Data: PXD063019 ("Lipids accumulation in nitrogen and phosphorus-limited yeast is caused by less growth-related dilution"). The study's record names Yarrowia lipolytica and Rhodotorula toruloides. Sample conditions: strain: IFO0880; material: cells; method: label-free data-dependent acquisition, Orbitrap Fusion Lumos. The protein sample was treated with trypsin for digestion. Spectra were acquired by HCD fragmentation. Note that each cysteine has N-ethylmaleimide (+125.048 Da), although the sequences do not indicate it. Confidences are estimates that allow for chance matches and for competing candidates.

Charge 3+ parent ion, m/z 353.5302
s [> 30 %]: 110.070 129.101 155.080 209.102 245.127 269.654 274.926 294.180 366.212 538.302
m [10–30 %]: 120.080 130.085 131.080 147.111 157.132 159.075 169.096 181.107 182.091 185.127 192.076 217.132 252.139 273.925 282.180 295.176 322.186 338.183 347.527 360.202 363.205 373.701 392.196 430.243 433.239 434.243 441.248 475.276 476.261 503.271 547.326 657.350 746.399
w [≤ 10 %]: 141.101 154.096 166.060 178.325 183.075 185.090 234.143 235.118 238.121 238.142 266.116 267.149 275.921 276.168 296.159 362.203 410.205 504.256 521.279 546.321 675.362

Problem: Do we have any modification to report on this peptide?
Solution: No modification to report.

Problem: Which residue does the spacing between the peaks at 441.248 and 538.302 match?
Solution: That is a gap of 97.054, so it matches proline (P) (residue mass 97.053).

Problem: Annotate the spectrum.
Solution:
- y1+, 147.111
- y2+, 294.180
- y3+, 441.248
- y4+, 538.302
- y4++, 269.654
- y5+, 675.362
- y5++, 338.183
- y6+, 746.399
- y6++, 373.701
- y7++, 430.243
- b5+, 521.279
- y1-H2O+, 129.101
- y1-NH3+, 130.085
- y2-H2O+, 276.168
- b2-H2O+, 182.091
- b2-NH3+, 183.075
- b3-H2O+, 295.176
- b3-NH3+, 296.159
- b4-H2O+, 366.212
- b5-H2O+, 503.271
- b5-NH3+, 504.256
- b5-H2O++, 252.139
- p-H2O+++, 347.527
- internal AL-CO, 157.132
- internal AH-CO, 181.107
- internal AL, 185.127
- internal AH, 209.102
- internal PF-CO, 217.132
- internal HP, 235.118
- internal PF, 245.127
- internal LAH, 322.186
- internal PFF, 392.196
- immonium H, 110.070
- immonium F, 120.080

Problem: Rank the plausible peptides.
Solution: QALAHPFFK
P(correct): 99%